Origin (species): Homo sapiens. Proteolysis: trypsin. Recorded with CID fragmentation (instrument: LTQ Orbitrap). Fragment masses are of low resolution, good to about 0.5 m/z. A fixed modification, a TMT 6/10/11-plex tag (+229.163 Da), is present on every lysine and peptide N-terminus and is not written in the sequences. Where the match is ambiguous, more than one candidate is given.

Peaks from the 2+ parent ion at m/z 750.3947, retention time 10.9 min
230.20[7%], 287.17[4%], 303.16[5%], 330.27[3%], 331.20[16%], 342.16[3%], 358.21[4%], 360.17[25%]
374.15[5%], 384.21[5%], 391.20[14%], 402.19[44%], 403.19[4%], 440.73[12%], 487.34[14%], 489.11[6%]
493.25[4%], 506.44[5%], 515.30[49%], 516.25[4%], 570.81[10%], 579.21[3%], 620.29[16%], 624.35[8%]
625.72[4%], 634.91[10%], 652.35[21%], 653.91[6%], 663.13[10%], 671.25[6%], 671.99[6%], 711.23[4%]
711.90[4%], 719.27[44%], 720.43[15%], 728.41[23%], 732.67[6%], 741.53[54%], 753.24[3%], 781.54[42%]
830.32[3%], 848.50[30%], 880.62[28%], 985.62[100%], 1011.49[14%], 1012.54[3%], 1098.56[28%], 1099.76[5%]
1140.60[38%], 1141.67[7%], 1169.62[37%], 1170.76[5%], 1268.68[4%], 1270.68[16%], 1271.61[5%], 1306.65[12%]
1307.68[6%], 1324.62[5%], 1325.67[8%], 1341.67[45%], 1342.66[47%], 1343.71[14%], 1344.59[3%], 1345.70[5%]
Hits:
1) TAIHEVMEQGR (very high)
Mods: only the fixed ones
Calculated mass: 1498.7765 Da
Error: -1.1 ppm
Share of listed intensity explained: 74%
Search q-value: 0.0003
From protein: DNA replication licensing factor MCM3 (MCM3, P25205)
Location: 420-430
Precursor neutral mass: 1498.775 Da
Residues whose order the peaks leave open: none
Fragment matches: 985.62 is y8, 741.53 is precursor-H2O^2+, 515.30 is b3, 402.19 is b2, 719.27 is y6, 781.54 is b5, 1140.60 is b8, 1169.62 is y10, 848.50 is y7, 1098.56 is y9, 880.62 is b6, 360.17 is y3, 652.35 is b4, 331.20 is b1, 620.29 is y5, 720.43 is y6 isotope, 1011.49 is b7, 487.34 is a3, 391.20 is b5^2+, 440.73 is b6^2+, 570.81 is b8^2+, 634.91 is b9^2+, 1325.67 is b10, 624.35 is a4, 1141.67 is b8 isotope, 489.11 is y4, 1099.76 is y9 isotope, 374.15 is a2, 384.21 is b2-H2O, 1170.76 is y10 isotope, 303.16 is a1, 516.25 is b3 isotope, 493.25 is y8^2+, 1268.68 is b9, 403.19 is b2 isotope, 830.32 is y7-H2O, 342.16 is y3-H2O, 1012.54 is b7 isotope